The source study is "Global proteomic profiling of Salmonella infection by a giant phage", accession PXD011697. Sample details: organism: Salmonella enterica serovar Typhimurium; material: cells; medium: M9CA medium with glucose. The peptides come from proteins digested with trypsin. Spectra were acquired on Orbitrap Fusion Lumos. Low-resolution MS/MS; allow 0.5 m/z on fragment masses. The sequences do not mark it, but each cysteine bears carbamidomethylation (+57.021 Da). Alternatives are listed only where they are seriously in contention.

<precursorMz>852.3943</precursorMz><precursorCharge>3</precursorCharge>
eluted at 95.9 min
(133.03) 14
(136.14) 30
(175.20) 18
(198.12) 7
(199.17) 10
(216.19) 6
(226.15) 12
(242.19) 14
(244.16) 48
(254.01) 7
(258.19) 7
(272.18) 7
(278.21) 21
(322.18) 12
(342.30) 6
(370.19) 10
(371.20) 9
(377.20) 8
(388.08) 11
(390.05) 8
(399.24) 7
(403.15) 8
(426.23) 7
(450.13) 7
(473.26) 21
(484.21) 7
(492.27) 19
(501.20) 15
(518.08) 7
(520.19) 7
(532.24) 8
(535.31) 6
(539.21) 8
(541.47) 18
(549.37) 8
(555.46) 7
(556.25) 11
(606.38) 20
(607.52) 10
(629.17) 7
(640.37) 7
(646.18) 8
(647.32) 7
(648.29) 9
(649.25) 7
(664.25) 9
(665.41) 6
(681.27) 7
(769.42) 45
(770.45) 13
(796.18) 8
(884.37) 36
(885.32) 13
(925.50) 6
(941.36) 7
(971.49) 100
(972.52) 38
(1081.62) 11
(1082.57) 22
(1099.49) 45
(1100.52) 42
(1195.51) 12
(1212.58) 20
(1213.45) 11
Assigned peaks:
175.20 y1+
322.18 y2+
492.27 y4+
606.38 y5+
769.42 y6+
884.37 y7+
971.49 y8+
1099.49 y9+
1212.58 y10+
244.16 b2+
388.08 b4+
501.20 b5+
664.25 b6+
941.36 b8+
1082.57 y9-NH3+
1195.51 y10-NH3+
226.15 b2-H2O+
370.19 b4-H2O+
484.21 b5-NH3+
646.18 b6-H2O+
216.19 a2+
473.26 a5+
136.14 imm Y
607.52 y5+ M+1
770.45 y6+ M+1
885.32 y7+ M+1
972.52 y8+ M+1
1213.45 y10+ M+1
Call: DQSGIYNYDSSLLQSDYNGLFR [0.99]
Modifications: none | Formula: C112H163N29O40 | Monoisotopic mass: 2554.1612 Da | Precursor mass error: -0.1 ppm | Share of listed intensity explained: 64% | Measured neutral mass: 2554.161 Da | Order not fixed by the main ion series: D1-Q2, S3-G4, N7-Y8, D9-L12, G19-L20